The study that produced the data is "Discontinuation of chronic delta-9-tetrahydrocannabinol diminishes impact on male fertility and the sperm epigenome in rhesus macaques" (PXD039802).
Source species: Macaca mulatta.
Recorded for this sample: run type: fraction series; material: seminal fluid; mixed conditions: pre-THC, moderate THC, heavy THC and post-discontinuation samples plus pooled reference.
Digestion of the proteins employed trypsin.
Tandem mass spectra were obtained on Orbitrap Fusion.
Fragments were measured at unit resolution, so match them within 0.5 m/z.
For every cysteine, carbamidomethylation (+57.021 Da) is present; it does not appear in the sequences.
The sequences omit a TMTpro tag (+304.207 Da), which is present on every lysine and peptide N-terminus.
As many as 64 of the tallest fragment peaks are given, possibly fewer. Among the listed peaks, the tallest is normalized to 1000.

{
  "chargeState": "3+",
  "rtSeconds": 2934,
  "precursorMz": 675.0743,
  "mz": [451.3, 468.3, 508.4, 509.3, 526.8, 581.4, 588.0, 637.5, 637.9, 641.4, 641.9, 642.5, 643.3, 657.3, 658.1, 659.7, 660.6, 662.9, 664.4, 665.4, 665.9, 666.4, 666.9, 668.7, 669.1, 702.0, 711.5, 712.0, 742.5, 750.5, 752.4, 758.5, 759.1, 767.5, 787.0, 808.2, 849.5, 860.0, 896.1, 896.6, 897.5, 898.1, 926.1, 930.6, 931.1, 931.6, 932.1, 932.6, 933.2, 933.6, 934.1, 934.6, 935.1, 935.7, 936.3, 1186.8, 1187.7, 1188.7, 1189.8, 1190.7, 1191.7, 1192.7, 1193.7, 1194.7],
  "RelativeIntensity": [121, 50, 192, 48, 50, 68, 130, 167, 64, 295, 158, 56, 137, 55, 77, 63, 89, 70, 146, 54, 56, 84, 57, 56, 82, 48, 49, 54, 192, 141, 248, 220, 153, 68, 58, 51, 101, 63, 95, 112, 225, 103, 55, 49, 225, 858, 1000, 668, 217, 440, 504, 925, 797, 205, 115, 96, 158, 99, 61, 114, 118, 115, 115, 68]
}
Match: SQTEVKAYGK
ID confidence: 0.90
Modifications: only the fixed ones | Chemical formula: C72[13C]21H154N16[15N]6O26 | Peptide ends: one end was not made by the enzyme
Annotated peaks:
451.3  y1 +K
508.4  y2 +G
742.5  y4 +AY
588.0  y5 2+ +K
637.5  y6 2+ +V
702.0  y7 2+ +E
752.4  y8 2+ +T
750.5  b4
849.5  b5 +V
641.4  b6 2+ +K
758.5  b8 2+ +AY
787.0  b9 2+ +G
509.3  y2 isotope